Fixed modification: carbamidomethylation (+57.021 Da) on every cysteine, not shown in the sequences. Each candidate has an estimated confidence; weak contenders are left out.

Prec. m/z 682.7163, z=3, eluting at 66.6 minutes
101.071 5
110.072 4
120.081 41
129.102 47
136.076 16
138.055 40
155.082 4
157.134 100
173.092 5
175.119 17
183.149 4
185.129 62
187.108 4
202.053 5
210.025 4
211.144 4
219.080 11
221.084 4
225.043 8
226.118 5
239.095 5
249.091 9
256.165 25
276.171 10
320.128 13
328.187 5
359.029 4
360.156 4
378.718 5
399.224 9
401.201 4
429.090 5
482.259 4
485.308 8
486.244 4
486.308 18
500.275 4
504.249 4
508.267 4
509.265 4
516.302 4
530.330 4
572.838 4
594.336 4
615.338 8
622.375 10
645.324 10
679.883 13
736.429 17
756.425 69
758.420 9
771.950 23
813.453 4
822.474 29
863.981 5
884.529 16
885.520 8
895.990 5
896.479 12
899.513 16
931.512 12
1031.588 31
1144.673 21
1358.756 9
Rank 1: ALAM[Oxidation]TALDVIFKPELLER - 0.99
PTMs: oxidation on M4 | Error: +1.9 ppm | Protein match: Xaa-Arg dipeptidase (PM20D2, A0ABI7XM68) | Taxon: Felis catus | Measured neutral mass: 2045.127 Da | Residues whose order the peaks leave open: A1-L2, P13-E14, L15-E17
What each peak is: 175.119 (y1), 530.330 (y4), 756.425 (y6), 378.718 (y6^2), 884.529 (y7), 1031.588 (y8), 516.302 (y8^2), 1144.673 (y9), 572.838 (y9^2), 622.375 (y10^2), 1358.756 (y11), 679.883 (y11^2), 736.429 (y12^2), 771.950 (y13^2), 822.474 (y14^2), 895.990 (y15^2), 931.512 (y16^2), 185.129 (b2), 256.165 (b3), 504.249 (b5), 899.513 (y16-CH4SO^2), 486.244 (b5-H2O), 157.134 (a2), 155.082 (int. TA-H2O), 173.092 (int. TA), 219.080 (int. AM[Oxidation]), 249.091 (int. M[Oxidation]T), 276.171 (int. FK), 320.128 (int. AM[Oxidation]T), 328.187 (int. LDV), 399.224 (int. ALDV), 401.201 (int. TALD), 486.308 (int. IFKP), 120.081 (immonium F)

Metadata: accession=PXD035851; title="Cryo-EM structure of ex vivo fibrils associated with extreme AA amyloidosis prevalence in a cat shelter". Sample species: Felis catus. AA amyloid fibrils were extracted post-mortem from the kidney of a domestic short hair cat that died of renal failure in a shelter with high AA amyloidosis prevalence. The fibril extract was analysed by cryo-EM for structure and by LC-MS/MS to identify the fibril protein (serum amyloid A). There is a single proteomics run and no comparison groups. Recorded for this sample: strain: domestic short hair; material: kidney; health: AA amyloidosis with renal failure; setting: animal shelter. Digested with trypsin. Fragmentation was carried out by HCD, with Q Exactive as the instrument.